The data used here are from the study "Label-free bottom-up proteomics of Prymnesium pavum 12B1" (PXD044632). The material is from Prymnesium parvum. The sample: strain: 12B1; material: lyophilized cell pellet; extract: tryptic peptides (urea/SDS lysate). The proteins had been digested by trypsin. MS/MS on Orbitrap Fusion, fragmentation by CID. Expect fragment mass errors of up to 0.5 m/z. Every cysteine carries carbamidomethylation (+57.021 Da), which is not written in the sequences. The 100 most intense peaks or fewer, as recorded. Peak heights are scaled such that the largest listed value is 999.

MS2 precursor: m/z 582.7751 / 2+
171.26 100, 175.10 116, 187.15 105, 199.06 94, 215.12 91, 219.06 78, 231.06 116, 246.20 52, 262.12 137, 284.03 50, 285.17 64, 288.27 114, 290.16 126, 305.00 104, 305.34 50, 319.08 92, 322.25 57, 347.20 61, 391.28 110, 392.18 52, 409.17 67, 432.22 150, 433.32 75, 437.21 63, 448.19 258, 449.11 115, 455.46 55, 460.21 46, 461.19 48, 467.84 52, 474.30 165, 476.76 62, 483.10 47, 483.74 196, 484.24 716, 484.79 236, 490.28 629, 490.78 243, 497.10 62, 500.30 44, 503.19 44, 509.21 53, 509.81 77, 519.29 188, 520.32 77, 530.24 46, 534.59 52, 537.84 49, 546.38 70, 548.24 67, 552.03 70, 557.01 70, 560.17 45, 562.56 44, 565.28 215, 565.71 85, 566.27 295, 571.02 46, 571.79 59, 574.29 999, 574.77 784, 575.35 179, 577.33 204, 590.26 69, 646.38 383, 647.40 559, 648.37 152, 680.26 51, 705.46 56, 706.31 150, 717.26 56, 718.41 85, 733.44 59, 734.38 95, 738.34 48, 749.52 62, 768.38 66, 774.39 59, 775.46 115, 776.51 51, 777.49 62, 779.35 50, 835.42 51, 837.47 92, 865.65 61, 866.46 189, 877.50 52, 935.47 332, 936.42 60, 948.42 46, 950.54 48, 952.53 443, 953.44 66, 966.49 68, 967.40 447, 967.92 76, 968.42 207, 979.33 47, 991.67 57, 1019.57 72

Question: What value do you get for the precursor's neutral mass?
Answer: Using (m/z − 1.00728) × 2, the mass is 1163.536 Da.

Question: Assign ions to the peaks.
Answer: y1 +R at 175.10 | y2 +L at 288.27 | y3 +C at 448.19 | y4 +A at 519.29 | y5 +A at 590.26 | y6 +D at 705.46 | y8 +TC at 966.49 | y8(2+) at 483.74 | b2 +VV at 199.06 | b4 +TC at 460.21 | b6 +DA at 646.38 | b7 +A at 717.26 | b8 +C at 877.50 | y8-H2O at 948.42 | a2 at 171.26 | a4 at 432.22 | y4+i at 520.32

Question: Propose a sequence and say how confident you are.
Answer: VVTCDAACLR (0.99)

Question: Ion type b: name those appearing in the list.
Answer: b2, b4, b6, b7 and b8.